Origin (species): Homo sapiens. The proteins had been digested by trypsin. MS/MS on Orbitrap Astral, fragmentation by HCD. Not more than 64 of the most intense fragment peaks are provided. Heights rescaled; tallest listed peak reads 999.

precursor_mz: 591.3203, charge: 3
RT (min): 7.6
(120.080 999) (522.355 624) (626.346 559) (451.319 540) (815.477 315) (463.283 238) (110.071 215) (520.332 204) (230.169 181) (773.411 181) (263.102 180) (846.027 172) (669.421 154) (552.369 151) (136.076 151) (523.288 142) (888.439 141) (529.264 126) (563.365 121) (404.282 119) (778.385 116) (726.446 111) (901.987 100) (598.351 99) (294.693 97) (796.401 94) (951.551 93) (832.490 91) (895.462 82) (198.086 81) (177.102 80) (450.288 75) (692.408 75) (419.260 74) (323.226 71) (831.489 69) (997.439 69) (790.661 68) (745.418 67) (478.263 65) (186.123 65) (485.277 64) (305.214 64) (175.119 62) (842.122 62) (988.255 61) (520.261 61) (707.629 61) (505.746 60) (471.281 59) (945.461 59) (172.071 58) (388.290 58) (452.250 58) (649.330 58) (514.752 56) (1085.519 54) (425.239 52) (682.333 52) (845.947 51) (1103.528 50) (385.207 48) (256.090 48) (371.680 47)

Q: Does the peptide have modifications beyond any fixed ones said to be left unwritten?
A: Yes. Modification(s): a TMTpro tag on the N-terminus and a TMTpro tag on K11.

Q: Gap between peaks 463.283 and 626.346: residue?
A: Subtraction gives 163.063, which matches the residue mass of tyrosine (Y) (163.063).

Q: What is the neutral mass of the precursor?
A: 1770.939 Da, from (m/z − 1.00728) × 3.

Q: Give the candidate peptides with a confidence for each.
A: (tmtpro)-GTYFDGTGFAK(tmtpro)
Assignment confidence: 0.99

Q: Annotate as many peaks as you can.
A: {"120.080": "immonium F", "136.076": "immonium Y", "263.102": "FD internal", "305.214": "tag ion", "451.319": "y1", "463.283": "b2", "522.355": "y2", "598.351": "a3", "626.346": "b3", "669.421": "y3", "726.446": "y4", "745.418": "a4", "773.411": "b4", "888.439": "b5", "945.461": "b6", "1085.519": "b8-18", "1103.528": "b8"}

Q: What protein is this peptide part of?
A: Laminin subunit alpha-2 (LAMA2, P24043), residues 2941 to 2951.